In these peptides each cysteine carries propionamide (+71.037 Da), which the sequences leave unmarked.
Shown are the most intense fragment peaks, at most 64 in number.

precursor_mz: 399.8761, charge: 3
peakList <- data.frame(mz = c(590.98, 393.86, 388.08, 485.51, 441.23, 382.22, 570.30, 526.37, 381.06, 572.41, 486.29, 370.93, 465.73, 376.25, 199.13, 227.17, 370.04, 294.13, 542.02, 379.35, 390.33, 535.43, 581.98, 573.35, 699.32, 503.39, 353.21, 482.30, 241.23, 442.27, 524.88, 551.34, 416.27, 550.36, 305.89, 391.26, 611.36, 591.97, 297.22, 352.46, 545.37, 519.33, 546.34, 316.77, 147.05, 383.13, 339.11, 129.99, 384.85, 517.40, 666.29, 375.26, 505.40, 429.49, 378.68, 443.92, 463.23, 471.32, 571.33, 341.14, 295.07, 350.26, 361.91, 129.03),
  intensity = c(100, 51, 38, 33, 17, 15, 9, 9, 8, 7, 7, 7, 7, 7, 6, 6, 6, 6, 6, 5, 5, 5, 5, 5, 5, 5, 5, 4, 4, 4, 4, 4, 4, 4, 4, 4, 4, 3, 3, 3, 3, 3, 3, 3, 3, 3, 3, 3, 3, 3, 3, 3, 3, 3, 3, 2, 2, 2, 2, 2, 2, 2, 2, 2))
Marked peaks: y1 +K 147.05, y2 +F 294.13, y3 +F 441.23, y4 +E 570.30, y5 +E 699.32, b3-17 353.21, b8^2 or y8-18^2 526.37, precursor-18^3 393.86, y3 iso1 442.27, y4 iso1 571.33
ID: QKLEEEFFK - firm
Modifications: none
Chemical formula: C56H84N12O17
Theoretical neutral mass: 1196.6077 Da
Matched intensity: 22%
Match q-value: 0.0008

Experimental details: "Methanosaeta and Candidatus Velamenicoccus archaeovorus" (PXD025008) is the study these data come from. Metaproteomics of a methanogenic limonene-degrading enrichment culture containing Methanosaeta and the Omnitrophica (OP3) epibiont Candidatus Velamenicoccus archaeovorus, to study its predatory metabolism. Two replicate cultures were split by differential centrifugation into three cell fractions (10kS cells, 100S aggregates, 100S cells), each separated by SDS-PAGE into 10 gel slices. Experimental condition: run type: fraction series; organism: Methanosaeta and Candidatus Velamenicoccus archaeovorus (enrichment culture); material: cells; medium: methanogenic medium with limonene as carbon source; extract: 10 000 S pellet (10kS cells); fraction: gel slice 10. Protease: trypsin. The mass spectrometer used was LTQ Orbitrap Velos, with CID as the fragmentation method. Fragment tolerance: 0.5 m/z.